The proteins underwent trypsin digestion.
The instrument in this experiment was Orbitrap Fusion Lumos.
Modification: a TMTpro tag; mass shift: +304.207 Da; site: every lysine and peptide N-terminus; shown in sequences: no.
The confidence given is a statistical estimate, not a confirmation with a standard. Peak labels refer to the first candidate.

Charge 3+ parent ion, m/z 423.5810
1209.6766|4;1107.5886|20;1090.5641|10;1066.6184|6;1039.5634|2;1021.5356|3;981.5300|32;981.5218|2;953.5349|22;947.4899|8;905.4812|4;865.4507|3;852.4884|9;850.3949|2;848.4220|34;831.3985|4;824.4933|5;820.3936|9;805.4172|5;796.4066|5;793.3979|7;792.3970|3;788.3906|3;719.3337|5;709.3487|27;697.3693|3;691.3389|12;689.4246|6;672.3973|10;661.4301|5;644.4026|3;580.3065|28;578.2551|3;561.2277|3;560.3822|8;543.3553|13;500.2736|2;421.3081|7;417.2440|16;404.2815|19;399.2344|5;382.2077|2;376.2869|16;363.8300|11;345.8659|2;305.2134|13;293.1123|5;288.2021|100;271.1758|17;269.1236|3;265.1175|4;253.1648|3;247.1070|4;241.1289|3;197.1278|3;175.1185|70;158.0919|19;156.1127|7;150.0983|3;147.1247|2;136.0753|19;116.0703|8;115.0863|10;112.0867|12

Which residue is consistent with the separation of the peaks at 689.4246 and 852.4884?
Gap of 163.0638 observed, consistent with residue mass 163.0633 for tyrosine (Y).

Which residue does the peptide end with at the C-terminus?
R, that is, arginine.

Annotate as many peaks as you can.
{"175.1185": "y1", "288.2021": "y2", "417.2440": "y3", "580.3065": "y4", "709.3487": "y5", "865.4507": "y6", "404.2815": "b1", "560.3822": "b2", "689.4246": "b3", "852.4884": "b4", "981.5300": "b5", "158.0919": "y1-NH3", "271.1758": "y2-NH3", "399.2344": "y3-H2O", "691.3389": "y5-H2O", "848.4220": "y6-NH3", "543.3553": "b2-NH3", "672.3973": "b3-NH3", "376.2869": "a1", "661.4301": "a3", "824.4933": "a4", "953.5349": "a5", "265.1175": "internal EY-CO", "293.1123": "internal EY", "578.2551": "internal REYE", "112.0867": "imm(R-NH3)", "136.0753": "imm(Y)", "305.2134": "intact tag"}

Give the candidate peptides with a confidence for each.
VREYELR
Match probability: 99%
Runners-up: n/a